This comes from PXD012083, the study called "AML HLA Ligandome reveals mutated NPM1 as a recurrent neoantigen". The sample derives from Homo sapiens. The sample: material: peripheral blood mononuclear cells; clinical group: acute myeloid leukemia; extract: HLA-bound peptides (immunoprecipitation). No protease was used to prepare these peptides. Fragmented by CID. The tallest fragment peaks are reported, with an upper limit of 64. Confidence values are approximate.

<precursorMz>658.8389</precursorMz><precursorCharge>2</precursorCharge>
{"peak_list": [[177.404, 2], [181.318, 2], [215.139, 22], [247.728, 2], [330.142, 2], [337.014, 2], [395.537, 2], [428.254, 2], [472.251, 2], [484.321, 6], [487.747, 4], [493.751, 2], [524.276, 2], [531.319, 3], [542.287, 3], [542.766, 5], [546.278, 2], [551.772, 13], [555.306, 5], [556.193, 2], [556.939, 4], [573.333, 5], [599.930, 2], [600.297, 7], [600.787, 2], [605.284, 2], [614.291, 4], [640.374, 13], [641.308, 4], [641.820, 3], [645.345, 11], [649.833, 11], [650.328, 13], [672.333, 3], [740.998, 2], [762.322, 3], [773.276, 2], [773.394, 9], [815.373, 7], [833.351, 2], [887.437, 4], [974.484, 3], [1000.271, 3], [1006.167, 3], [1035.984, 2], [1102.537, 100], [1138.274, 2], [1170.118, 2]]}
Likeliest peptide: RGGGAFVQNSQPV
Posterior probability: 99%
Modified residues: none | Formula: C56H89N19O18 | Monoisotopic mass: 1315.6633 Da | Protein: Kinesin-1 heavy chain (KIF5B, P33176) | Residues: 941-953 | Neutral mass: 1315.663 Da
Peak assignments:
- y2 +PV, 215.139
- y6, 672.333
- b6, 546.278
- b7 +V, 645.345
- b8 +Q, 773.394
- b9 +N, 887.437
- b10 +S, 974.484
- b10(2+), 487.747
- b11 +Q, 1102.537
- b11(2+), 551.772
- b12(2+) +P, 600.297
- b11-H2O(2+), 542.766
- precursor-H2O(2+), 649.833
- precursor-NH3(2+), 650.328
- internal QNS, 330.142